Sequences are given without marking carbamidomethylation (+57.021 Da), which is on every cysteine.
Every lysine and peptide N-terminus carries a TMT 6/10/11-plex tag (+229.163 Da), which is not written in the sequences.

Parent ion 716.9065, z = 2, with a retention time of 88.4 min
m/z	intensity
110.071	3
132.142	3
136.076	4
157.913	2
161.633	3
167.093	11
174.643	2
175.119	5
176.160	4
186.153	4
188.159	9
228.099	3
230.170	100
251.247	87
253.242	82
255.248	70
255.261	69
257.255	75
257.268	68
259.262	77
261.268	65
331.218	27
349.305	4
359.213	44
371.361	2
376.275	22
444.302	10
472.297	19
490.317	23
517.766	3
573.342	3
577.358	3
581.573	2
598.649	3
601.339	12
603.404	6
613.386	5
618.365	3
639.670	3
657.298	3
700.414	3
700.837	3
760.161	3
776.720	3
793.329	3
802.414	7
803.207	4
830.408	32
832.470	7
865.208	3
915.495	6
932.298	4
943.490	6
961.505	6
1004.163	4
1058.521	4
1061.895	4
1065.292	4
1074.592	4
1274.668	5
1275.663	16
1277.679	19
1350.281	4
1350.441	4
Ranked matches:
- EIEDNINK - confident, 99%
Mods: only the fixed ones
Molecular formula: C56[13C]8H107N13[15N]2O21
Precursor mass error: +0.7 ppm
Bond coverage: 6 of 7
Protein match: TNFR-Cys domain-containing protein (MGAL_10B039164, A0A8B6DDN9)
Residues: 279-286
Neutral mass: 1431.798 Da
Peaks accounted for: 230.170 tag ion, 359.213 b1, 830.408 b5, 331.218 a1, 490.317 y2, 376.275 y1, 472.297 b2, 601.339 b3, 444.302 a2, 802.414 a5, 832.470 y5, 961.505 y6, 943.490 b6, 603.404 y3, 915.495 a6, 1074.592 y7, 700.414 y4-NH3, 573.342 a3

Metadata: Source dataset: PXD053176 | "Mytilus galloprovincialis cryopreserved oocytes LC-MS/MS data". Organism(s): Mytilus galloprovincialis. Sample conditions: material: oocytes; multiplexed conditions: seawater control, DMSO 1.5 M, ethylene glycol 1.5 M, each cryoprotectant with flash freezing or monitored slow freezing; fraction: 2. Digestion protease: trypsin. Measurements were performed with LTQ Orbitrap Elite as the instrument.